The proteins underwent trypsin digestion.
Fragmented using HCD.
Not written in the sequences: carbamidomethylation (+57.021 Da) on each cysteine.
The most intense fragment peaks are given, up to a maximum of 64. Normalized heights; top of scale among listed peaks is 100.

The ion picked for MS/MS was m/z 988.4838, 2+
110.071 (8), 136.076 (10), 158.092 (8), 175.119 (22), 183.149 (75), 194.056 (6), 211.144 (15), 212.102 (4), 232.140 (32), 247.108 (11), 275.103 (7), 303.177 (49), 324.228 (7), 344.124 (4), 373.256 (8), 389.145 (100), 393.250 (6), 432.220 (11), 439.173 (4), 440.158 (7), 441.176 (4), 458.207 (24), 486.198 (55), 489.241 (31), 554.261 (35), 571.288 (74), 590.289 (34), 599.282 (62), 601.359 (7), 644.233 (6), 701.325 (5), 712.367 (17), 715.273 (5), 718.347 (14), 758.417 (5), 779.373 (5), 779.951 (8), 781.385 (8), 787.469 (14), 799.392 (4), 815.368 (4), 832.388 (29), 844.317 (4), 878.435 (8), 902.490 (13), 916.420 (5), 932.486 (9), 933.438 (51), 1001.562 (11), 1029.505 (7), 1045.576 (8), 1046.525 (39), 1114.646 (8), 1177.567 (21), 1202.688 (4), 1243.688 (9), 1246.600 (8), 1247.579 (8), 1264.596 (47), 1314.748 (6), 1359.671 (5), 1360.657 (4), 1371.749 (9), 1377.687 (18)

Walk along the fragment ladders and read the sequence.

The precursor sits at m/z 988.4838 with charge 2+, so the neutral mass is 1974.953 Da.

For the y series, read from the C-terminus and start from water plus a proton (19.018):
y1 175.119: +156.101 = R
y2 232.140: +57.021 = G
y3 303.177: +71.037 = A
y4 432.220: +129.043 = E
y5 489.241: +57.021 = G
y6 590.289: +101.048 = T
y7 718.347: +128.058 = Q
y8 832.388: +114.041 = N
y9 933.438: +101.050 = T
y10 1046.525: +113.087 = L/I
y11 1177.567: +131.042 = M
y12 1264.596: +87.029 = S
y13 1377.687: +113.091 = L/I
Spacing between the final y ion and MH+: 598.27 = a stretch of undetermined residues

b series, read from the N-terminus, beginning at a proton (1.007):
b 275.103: +274.096 = a stretch of undetermined residues
b 389.145: +114.042 = N
b 486.198: +97.053 = P
b 599.282: +113.084 = L/I
b 712.367: +113.085 = L/I
b 799.392: +87.025 = S

Sequence with mass gaps: [274.096 Da]NPLLSMLTNQTGEAGR. Read L as L or I.

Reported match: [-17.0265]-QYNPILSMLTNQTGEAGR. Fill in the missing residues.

[-17.0265]-QY weighs 274.095, for the gap of 274.096.
The whole peptide comes to 1974.947 Da, against 1974.953 measured.

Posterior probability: 99%
Peak annotations: 136.076 = Imm-Y; 158.092 = y1-NH3; 175.119 = y1; 183.149 = int. PI-CO; 211.144 = int. PI; 212.102 = int. NP; 232.140 = y2; 247.108 = a2; 275.103 = b2; 303.177 = y3; 324.228 = int. PIL; 389.145 = b3; 432.220 = y4; 458.207 = a4; 486.198 = b4; 489.241 = y5; 571.288 = a5; 590.289 = y6; 599.282 = b5; 701.325 = y7-NH3; 712.367 = b6; 718.347 = y7; 781.385 = b7-H2O; 799.392 = b7; 815.368 = y8-NH3; 832.388 = y8; 916.420 = y9-NH3; 933.438 = y9; 1029.505 = y10-NH3; 1046.525 = y10; 1177.567 = y11; 1247.579 = y12-NH3; 1264.596 = y12; 1359.671 = y13-H2O; 1360.657 = y13-NH3; 1377.687 = y13